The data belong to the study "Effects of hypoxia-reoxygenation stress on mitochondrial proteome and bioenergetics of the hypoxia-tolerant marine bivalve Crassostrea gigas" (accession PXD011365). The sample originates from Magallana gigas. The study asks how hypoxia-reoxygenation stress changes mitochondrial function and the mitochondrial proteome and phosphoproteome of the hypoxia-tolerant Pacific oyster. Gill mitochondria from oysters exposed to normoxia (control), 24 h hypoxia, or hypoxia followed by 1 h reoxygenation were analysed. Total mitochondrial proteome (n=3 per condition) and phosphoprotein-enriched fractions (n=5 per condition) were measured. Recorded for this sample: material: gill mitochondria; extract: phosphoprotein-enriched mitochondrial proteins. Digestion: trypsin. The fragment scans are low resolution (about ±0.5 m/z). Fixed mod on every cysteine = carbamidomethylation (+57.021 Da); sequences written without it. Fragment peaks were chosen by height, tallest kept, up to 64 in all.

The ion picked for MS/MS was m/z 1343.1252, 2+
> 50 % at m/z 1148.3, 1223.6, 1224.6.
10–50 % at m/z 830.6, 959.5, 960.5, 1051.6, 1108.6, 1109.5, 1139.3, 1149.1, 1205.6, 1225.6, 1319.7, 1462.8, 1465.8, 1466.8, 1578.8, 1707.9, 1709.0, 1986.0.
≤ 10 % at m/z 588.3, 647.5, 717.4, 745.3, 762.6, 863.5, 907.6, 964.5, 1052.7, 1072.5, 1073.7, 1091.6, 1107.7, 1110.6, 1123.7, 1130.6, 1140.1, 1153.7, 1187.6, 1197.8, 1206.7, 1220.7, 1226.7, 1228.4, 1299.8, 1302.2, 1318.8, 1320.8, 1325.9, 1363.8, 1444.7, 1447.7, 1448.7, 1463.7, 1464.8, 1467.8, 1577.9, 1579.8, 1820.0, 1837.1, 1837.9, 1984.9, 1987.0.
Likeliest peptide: YAGVPVDFEELEIN(deam)GSTTDEETLR
Conf.: firm, 99%
Modifications: deamidation on N14
Chemical formula: C116H177N27O46
Calculated mass: 2684.2341 Da
Mass error: +0.6 ppm
Explained intensity: 74%
Bonds covered: 12 of 23
Protein: Isocitrate dehydrogenase [NAD] subunit gamma, mitochondrial (CGI_10003475, K1QMF1)
Position in protein: 42-65
Taxon: Magallana gigas
Ions assigned:
647.5: y(5)
745.3: y(6)-NH3
762.6: y(6)
863.5: y(7)
964.5: y(8)
1051.6: y(9)
1052.7: y(9) 13C
1091.6: y(10)-NH3
1107.7: b(10)
1108.6: y(10)
1109.5: y(10) 13C
1139.3: y(20)-H2O²⁺
1148.3: y(20)²⁺
1197.8: y(21)²⁺
1205.6: y(11)-H2O
1206.7: y(11)-H2O 13C
1220.7: b(11)
1223.6: y(11)
1224.6: y(11) 13C
1318.8: y(12)-H2O
1319.7: y(12)-NH3
1320.8: y(12)-NH3 13C
1444.7: b(13)-H2O
1447.7: y(13)-H2O
1462.8: b(13)
1463.7: b(13) 13C
1465.8: y(13)
1466.8: y(13) 13C
1577.9: b(14)
1578.8: y(14)
1579.8: y(14) 13C
1707.9: y(15)
1709.0: y(15) 13C